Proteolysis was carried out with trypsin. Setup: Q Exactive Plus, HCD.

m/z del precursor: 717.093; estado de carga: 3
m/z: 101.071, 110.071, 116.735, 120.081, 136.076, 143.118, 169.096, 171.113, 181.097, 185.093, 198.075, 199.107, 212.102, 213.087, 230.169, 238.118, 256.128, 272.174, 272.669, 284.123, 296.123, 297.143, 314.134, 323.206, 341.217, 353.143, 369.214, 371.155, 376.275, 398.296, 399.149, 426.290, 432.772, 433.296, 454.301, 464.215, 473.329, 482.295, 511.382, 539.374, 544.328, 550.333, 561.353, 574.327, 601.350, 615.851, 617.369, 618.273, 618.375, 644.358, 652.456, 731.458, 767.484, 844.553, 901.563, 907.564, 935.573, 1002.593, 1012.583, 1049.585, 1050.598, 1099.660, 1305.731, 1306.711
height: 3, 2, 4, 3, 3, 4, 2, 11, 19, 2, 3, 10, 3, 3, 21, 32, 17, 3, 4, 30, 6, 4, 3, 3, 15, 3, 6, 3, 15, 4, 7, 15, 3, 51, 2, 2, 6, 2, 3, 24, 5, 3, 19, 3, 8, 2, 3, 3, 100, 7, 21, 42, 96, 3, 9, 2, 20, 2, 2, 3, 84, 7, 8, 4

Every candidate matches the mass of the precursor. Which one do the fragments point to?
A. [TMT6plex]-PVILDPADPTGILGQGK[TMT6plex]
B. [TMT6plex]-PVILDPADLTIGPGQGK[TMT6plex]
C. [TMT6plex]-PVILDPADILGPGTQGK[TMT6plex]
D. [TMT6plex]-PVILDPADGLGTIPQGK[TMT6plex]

Option A: [TMT6plex]-PVILDPADPTGILGQGK[TMT6plex].

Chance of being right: 99%
Peak identities: 101.071 -> Q immonium; 143.118 -> int. GI-CO; 169.096 -> int. PA; 171.113 -> int. GI; 181.097 -> int. PT-H2O; 185.093 -> int. DP-CO; 199.107 -> int. PT; 213.087 -> int. DP; 230.169 -> whole tag; 238.118 -> int. PTG-H2O; 256.128 -> int. PTG; 272.669 -> y3-NH3(2+); 284.123 -> int. DPA; 296.123 -> int. DPT-H2O; 314.134 -> int. DPT; 341.217 -> int. GILG; 369.214 -> int. PTGI; 371.155 -> int. DPTG; 376.275 -> y1; 398.296 -> a2; 399.149 -> int. DPAD; 426.290 -> b2; 433.296 -> y2; 482.295 -> int. PTGIL; 511.382 -> a3; 539.374 -> b3; 544.328 -> y3-NH3; 550.333 -> y9(2+); 561.353 -> y3; 601.350 -> y4-NH3; 618.375 -> y4; 652.456 -> b4; 731.458 -> y5; 767.484 -> b5; 901.563 -> y7; 935.573 -> b7; 1050.598 -> b8; 1099.660 -> y9; 1305.731 -> b11